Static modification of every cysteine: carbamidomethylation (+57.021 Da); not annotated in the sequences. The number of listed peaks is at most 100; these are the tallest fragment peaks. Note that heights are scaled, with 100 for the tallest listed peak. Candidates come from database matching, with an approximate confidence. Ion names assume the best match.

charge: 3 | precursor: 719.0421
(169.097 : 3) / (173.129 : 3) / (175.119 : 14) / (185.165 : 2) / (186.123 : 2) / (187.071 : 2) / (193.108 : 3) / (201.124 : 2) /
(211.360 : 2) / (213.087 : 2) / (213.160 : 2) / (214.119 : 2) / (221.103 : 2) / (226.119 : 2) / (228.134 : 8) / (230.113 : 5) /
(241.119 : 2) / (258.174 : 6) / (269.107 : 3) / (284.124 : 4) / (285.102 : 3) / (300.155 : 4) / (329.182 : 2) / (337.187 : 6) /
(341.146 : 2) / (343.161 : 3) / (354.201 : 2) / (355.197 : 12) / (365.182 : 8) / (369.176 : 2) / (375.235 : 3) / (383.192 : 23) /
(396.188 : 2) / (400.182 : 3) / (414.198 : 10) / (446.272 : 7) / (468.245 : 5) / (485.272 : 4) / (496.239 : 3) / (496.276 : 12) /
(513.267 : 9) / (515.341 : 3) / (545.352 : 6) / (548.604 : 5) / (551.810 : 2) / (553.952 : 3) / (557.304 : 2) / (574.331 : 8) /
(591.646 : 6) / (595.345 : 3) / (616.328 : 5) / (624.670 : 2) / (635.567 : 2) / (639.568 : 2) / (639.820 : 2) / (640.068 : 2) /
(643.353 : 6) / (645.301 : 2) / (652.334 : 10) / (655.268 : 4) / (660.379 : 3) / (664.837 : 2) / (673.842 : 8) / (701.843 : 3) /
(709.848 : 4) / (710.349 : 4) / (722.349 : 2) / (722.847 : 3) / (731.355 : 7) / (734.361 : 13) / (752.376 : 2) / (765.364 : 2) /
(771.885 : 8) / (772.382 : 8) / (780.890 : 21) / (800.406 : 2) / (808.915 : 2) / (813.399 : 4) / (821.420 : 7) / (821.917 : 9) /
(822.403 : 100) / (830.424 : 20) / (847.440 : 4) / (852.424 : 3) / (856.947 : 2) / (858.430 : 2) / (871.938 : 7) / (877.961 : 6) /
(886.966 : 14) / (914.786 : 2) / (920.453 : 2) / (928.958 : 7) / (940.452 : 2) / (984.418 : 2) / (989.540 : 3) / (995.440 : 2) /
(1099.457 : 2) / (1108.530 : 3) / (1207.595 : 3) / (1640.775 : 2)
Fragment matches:
ion	m/z
y1	175.119
y4++	258.174
b3	284.124
int. DAL	300.155
a4	355.197
b4-H2O	365.182
b4	383.192
b5	496.276
y4	515.341
y9++	551.810
b6	595.345
y10++	616.328
y16+++	624.670
y11-H2O++	664.837
y11++	673.842
y12-H2O++	722.349
y12-NH3++	722.847
y12++	731.355
y13-H2O++	771.885
y13-NH3++	772.382
y13++	780.890
y14-H2O++	821.420
y14-NH3++	821.917
y14++	830.424
y15-H2O++	877.961
y15++	886.966
b15	1640.775
Leading candidate: (pyro)-QATVLVVDDETRSQDALRR
P(correct): 0.99
Modified residues: cyclisation to pyroglutamate on the N-terminus | Formula: C89H151N29O33 | Mass error: +0.7 ppm | Neutral mass: 2154.104 Da
Probable co-eluting peptide: HM(ox)VLAAAETHPDIPIVLHQDHGSSPAICQASIR [z=5] - b2 285.102, y3 375.235, y4 446.272, y5 574.331, y6 734.361, y7 847.440, b9 940.452

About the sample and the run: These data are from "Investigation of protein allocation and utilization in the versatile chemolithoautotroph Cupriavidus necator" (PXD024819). This sample is of Cupriavidus necator H16 origin. Experimental condition: strain: H16 (DSM 428); genome: GCA_000009285.2; material: whole cells; setting: chemostat steady state; medium: minimal medium, ammonium limitation (fructose carbon source); dilution rate: 0.20 per hour. Peptides were produced with trypsin as the protease. Instrument used: Q Exactive HF. Fragmentation used: HCD.